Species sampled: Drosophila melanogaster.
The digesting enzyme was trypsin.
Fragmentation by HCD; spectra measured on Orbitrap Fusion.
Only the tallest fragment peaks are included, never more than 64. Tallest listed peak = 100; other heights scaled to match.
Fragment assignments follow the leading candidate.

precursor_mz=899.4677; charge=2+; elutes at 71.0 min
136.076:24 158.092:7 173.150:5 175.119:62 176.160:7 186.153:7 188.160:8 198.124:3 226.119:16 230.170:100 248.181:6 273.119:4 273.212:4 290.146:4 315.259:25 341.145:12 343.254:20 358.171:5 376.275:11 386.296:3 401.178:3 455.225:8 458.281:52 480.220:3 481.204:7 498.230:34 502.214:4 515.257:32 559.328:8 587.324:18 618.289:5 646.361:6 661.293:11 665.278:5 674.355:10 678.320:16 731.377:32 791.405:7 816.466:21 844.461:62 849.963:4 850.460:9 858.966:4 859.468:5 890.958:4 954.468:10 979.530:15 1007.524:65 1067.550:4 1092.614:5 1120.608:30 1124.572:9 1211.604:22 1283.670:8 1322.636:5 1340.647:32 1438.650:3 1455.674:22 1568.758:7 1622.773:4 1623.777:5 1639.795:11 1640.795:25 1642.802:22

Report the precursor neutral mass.
Take the m/z, subtract 1.00728, multiply what remains by 2, and you get 1796.921 Da.

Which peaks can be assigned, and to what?
175.119 y1 +R | 290.146 y2 +D | 515.257 y4 +PQ | 678.320 y5 +Y | 791.405 y6 +I | 954.468 y7 +Y | 1067.550 y8 +L | 1124.572 y9 +G | 1211.604 y10 +S | 1340.647 y11 +E | 1455.674 y12 +D | 343.254 b1 +(+229.16)-I | 458.281 b2 +D | 587.324 b3 +E | 674.355 b4 +S | 731.377 b5 +G | 844.461 b6 +L | 1007.524 b7 +Y | 1120.608 b8 +I | 1283.670 b9 +Y | 158.092 y1-17 | 273.119 y2-17 | 401.178 y3-17 | 498.230 y4-17 | 661.293 y5-17 | 1322.636 y11-18 | 1438.650 y12-17 | 315.259 a1 | 559.328 a3 | 646.361 a4 | 816.466 a6 | 979.530 a7 | 1092.614 a8 | 890.958 p-17(2+) | 198.124 internal PQ-28 | 226.119 internal PQ | 341.145 internal PQD | 136.076 immonium Y | 230.170 cleaved tag

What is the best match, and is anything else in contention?
(+229.16)-IDESGLYIYPQDR [0.99]

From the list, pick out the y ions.
y1, y2, y4, y5, y6, y7, y8, y9, y10, y11 and y12.

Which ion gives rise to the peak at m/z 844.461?
The signal at m/z 844.461 corresponds to b6, namely the first 6 residues (IDESGL), charge 1+.

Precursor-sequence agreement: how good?
A theoretical m/z of 899.4647 puts the error at +3.4 ppm.

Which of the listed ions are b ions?
b1, b2, b3, b4, b5, b6, b7, b8 and b9.